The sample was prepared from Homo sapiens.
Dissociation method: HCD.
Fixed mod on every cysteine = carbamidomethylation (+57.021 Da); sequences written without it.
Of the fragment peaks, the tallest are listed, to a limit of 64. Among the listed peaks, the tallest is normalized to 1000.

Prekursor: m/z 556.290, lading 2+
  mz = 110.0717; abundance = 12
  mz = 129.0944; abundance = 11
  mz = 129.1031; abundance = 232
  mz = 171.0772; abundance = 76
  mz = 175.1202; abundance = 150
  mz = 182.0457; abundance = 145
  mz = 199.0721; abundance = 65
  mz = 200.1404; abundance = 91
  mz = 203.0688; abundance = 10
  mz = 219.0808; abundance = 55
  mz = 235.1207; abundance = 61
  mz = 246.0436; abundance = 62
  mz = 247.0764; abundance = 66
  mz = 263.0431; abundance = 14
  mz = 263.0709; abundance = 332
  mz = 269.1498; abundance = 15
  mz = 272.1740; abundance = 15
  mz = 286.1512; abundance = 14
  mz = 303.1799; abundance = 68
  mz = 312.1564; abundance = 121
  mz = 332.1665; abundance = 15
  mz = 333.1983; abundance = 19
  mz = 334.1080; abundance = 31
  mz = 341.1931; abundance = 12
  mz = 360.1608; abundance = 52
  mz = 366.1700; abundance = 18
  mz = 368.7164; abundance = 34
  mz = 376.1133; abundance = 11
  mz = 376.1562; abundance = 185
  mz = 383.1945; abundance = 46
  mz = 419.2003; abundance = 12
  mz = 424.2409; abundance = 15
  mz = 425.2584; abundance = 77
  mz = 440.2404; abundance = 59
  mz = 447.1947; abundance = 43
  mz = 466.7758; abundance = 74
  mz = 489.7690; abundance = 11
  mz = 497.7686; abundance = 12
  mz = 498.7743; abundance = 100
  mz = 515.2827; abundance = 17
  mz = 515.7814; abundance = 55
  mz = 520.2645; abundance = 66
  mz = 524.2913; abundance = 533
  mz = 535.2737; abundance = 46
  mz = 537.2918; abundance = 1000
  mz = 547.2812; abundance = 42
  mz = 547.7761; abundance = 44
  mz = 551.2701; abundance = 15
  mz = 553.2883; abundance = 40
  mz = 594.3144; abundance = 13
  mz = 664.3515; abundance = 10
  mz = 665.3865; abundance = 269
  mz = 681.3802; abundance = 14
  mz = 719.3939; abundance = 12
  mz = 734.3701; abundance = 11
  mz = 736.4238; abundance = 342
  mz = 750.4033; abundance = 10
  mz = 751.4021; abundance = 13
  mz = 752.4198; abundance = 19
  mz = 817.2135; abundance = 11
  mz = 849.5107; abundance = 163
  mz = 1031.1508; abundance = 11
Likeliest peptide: DM[+15.9949]LAKPHQR
Probability correct: 99%
Modifications: oxidation on M2 | Chemical formula: C46H78N16O14S | Backbone bonds with an ion: 8 of 8 | Source protein: Pleckstrin homology domain-containing family G member 5 (PLEKHG5, O94827) | Protein positions: 479-487 | Species: Homo sapiens | Precursor neutral mass: 1110.565 Da
Peak annotations:
y4: 537.2918
precursor-CH4SO 2+: 524.2913
y6: 736.4238
b2: 263.0709
y5: 665.3865
b3: 376.1562
y7: 849.5107
y1: 175.1202
b3-CH4SO: 312.1564
y8 2+: 498.7743
internal-AK: 200.1404
y7 2+: 425.2584
y8-CH4SO 2+: 466.7758
y2: 303.1799
y4-NH3: 520.2645
b2-CH4SO: 199.0721
internal-PH: 235.1207
y3: 440.2404
b4-CH4SO: 383.1945
precursor-NH3 2+: 547.7761
b4: 447.1947
precursor-H2O 2+: 547.2812
y6 2+: 368.7164
y5 2+: 333.1983
internal-M[+15.9949]LA: 332.1665
y4 2+: 269.1498
y2-NH3: 286.1512
y6-NH3: 719.3939
immonium H: 110.0717
a4: 419.2003